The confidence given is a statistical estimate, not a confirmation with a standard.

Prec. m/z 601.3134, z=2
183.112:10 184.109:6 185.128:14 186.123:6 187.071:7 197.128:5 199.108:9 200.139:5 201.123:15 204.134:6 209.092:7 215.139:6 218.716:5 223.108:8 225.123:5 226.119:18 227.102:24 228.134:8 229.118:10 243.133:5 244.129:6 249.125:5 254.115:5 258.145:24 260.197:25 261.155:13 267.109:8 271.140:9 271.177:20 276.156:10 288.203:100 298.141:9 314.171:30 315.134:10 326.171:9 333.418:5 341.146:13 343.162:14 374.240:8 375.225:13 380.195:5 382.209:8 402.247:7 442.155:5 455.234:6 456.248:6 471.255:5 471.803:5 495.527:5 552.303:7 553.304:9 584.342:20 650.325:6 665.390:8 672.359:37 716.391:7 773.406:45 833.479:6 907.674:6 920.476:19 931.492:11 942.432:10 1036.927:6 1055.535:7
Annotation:
254.115 → b3-NH3
260.197 → y2
271.140 → b3
552.303 → y4
650.325 → b6
665.390 → y5
931.492 → y7
942.432 → b8
Interpretation: NGVEHIYEIK 0.90
Mods: none | Elemental formula: C54H84N14O17 | Calculated monoisotopic mass: 1200.6139 Da | Error: -1.4 ppm | Measured neutral mass: 1200.612 Da | Order taken from the database: N1-V3, E4-H5, Y7-E8, I9-K10

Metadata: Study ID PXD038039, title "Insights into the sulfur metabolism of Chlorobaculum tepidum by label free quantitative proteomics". Source species: Chlorobaculum tepidum TLS. The sample: material: whole cell lysate; time: 20 hours post incubation. Protease for the digest: trypsin. Spectra were acquired by HCD fragmentation.